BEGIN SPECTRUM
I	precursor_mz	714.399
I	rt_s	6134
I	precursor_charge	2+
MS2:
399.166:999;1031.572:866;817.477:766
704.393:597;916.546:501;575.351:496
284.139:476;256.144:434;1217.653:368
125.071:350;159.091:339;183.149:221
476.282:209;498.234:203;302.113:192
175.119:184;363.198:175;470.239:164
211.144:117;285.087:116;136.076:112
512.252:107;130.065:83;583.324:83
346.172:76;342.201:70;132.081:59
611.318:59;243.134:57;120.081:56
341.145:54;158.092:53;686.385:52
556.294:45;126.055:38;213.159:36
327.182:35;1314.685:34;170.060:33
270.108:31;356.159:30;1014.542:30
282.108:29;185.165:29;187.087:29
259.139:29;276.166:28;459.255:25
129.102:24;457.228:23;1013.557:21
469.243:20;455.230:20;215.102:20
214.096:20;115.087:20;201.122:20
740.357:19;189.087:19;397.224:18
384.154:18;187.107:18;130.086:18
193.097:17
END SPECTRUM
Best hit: IPWDVLEVISTR [99%]
Elemental formula: C66H106N16O19; Calculated monoisotopic mass: 1426.7820 Da; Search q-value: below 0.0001; Taxon: Priestia megaterium; Neutral mass: 1426.783 Da; Residues whose order the peaks leave open: I1-P2
Fragment assignments:
m/z 158.092: y1-NH3
m/z 159.091: immonium W
m/z 175.119: y1
m/z 183.149: a2
m/z 185.165: int. VL-CO
m/z 187.107: int. DV-CO
m/z 189.087: int. ST
m/z 201.122: int. IS
m/z 211.144: b2
m/z 213.159: int. VL
m/z 215.102: int. DV
m/z 243.134: int. LE
m/z 256.144: int. PW-CO
m/z 259.139: y2-NH3
m/z 276.166: y2
m/z 284.139: int. PW
m/z 302.113: int. WD
m/z 342.201: int. VLE
m/z 346.172: y3-NH3
m/z 363.198: y3
m/z 397.224: b3
m/z 399.166: int. PWD
m/z 457.228: int. DVLE
m/z 459.255: y4-NH3
m/z 476.282: y4
m/z 498.234: int. PWDV
m/z 512.252: b4
m/z 575.351: y5
m/z 583.324: a5
m/z 611.318: b5
m/z 686.385: y6-H2O
m/z 704.393: y6
m/z 740.357: int. PWDVLE
m/z 817.477: y7
m/z 916.546: y8
m/z 1013.557: y9-H2O
m/z 1014.542: y9-NH3
m/z 1031.572: y9
m/z 1217.653: y10

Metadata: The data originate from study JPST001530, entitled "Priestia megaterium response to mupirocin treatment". The biological material was derived from Priestia megaterium NBRC 15308 = ATCC 14581. The sample: strain: NBRC 15308 (ATCC 14581). Protease for the digest: trypsin. Instrument: Q Exactive.